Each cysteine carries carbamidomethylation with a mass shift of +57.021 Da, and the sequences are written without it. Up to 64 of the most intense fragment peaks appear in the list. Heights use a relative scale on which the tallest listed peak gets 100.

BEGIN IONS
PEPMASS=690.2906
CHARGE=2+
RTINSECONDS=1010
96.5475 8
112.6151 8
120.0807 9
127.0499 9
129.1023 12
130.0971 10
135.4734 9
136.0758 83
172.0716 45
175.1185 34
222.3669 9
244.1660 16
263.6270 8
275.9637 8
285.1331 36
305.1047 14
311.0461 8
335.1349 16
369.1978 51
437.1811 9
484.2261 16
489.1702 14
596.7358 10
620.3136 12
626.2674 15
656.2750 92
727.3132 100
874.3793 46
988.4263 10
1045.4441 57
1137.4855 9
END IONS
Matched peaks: y1 = 175.1185 | y3 = 369.1978 | y4 = 484.2261 | y6 = 656.2750 | y7 = 727.3132 | y8 = 874.3793 | y9 = 988.4263 | y10 = 1045.4441 | b2 = 172.0716 | b3 = 335.1349 | b5-17 = 489.1702 | immonium F = 120.0807 | immonium Y = 136.0758
Proposed sequence: GNYGNFAGDDGHR - 99%
Modified residues: none | Elemental formula: C57H78N20O21 | Monoisotopic mass: 1378.5650 Da | Precursor error: +1.2 ppm | Intensity explained: 73% | Bonds covered: 9 of 12 | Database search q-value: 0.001 | Protein match: RRM domain-containing protein (PSYICH_LOCUS8909, A0A9P0D034) | Protein's organism: Psylliodes chrysocephalus | Neutral mass: 1378.567 Da

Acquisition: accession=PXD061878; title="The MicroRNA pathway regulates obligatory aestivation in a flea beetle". Sample: Psylliodes chrysocephalus. Recorded for this sample: material: whole body, adult females (pool of 4). Digestion of the proteins employed trypsin. The measurements used Q Exactive as the mass spectrometer and HCD for fragmentation.